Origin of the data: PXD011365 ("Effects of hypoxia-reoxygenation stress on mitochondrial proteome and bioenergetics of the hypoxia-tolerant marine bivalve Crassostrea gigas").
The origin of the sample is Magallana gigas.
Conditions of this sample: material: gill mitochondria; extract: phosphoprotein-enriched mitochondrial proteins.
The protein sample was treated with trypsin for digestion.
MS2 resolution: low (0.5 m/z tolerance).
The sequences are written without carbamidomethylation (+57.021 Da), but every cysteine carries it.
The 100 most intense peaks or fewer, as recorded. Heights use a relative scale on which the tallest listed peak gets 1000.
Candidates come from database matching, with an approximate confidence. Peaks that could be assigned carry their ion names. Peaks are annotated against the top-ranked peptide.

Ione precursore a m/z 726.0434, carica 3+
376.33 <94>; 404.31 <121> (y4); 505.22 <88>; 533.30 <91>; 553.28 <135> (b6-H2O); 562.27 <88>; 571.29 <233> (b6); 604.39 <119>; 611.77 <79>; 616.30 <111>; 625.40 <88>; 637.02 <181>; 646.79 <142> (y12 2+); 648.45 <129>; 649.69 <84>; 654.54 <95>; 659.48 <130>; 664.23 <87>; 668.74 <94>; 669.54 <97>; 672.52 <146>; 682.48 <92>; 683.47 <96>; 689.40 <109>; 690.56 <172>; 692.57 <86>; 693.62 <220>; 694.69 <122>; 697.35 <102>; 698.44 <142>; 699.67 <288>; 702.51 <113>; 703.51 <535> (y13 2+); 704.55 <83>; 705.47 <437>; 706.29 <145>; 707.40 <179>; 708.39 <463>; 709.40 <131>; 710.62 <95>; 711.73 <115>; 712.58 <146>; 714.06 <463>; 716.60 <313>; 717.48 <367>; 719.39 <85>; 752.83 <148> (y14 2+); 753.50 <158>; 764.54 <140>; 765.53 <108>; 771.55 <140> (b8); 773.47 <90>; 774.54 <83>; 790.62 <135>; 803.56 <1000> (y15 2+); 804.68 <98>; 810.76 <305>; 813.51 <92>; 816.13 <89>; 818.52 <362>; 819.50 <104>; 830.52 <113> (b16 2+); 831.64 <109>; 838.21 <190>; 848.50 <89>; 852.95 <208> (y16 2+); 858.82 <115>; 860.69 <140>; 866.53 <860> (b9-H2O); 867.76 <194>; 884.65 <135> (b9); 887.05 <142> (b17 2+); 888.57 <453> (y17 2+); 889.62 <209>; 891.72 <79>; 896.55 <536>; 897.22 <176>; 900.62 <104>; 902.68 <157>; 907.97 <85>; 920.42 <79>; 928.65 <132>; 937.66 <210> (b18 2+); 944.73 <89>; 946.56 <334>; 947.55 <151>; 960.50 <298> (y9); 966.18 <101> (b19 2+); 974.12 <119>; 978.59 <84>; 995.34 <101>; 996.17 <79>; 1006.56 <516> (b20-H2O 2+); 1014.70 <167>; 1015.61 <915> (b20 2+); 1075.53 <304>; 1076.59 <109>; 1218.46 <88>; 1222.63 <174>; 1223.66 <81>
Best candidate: GETIAVTVLNSMGEEQITGVK
How sure: 0.99
Could also be: none in contention
Mods: none | Molecular formula: C92H158N24O34S | Precursor error: -0.4 ppm | Explained intensity: 34% | Cleavages seen: 12 of 20 | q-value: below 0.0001 | Neutral mass: 2175.108 Da | Order taken from the database: G1-I4, N10-M12, G13-Q16